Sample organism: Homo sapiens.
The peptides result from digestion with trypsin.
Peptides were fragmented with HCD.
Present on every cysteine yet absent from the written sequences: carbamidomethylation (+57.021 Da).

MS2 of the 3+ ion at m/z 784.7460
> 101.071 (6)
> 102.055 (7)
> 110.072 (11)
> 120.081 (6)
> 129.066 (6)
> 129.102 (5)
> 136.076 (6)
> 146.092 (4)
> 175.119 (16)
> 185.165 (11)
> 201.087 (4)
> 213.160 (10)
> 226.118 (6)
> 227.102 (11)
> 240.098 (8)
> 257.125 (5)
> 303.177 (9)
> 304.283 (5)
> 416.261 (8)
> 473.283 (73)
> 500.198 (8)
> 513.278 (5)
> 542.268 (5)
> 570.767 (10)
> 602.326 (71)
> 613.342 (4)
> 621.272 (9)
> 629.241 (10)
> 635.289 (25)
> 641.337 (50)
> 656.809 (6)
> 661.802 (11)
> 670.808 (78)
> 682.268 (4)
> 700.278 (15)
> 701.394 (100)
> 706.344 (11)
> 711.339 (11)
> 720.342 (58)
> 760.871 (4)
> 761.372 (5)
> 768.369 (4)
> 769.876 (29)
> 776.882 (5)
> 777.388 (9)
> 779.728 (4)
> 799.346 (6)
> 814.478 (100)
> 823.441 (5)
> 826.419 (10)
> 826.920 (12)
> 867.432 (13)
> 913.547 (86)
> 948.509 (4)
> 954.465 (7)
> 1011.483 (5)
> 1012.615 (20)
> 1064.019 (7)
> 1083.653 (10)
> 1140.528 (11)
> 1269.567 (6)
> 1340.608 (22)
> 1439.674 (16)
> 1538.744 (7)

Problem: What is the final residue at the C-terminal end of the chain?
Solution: Arginine, R.

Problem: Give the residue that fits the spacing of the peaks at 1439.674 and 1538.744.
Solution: A gap of 99.070 fits valine (V), residue mass 99.068.

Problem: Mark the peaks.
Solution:
y1	175.12
y2	303.18
y3	416.26
y4	473.28
y5	602.33
y6	701.39
y7	814.48
y8	913.55
y9	1012.62
y10	1083.65
b4	513.28
b5	641.34
b7	867.43
b8	954.47
b9	1011.48
b10	1140.53
b10 2+	570.77
b11	1269.57
b11 2+	635.29
b12	1340.61
b12 2+	670.81
b13	1439.67
b13 2+	720.34
b14	1538.74
b14 2+	769.88
b15 2+	826.42
b2-NH3 2+	120.08
b12-H2O 2+	661.80
b13-H2O 2+	711.34
b14-H2O 2+	760.87
a5	613.34
int VL-CO	185.17
int EA	201.09
int VL	213.16
int QP	226.12
int PE	227.10
int QQ	257.13
int PESGE	500.20
int REQQ	542.27
int PESGEE	629.24
Imm-Q	101.07
Imm-E	102.06
b14-H2O 2+ iso1	761.37
b15 2+ iso1	826.92

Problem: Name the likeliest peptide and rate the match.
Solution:
  VREQQPESGEEAVVLVEGLQR - near certain

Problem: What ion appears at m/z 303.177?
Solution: The peak at m/z 303.177 is y2: the last 2 residues (QR), charge 1+.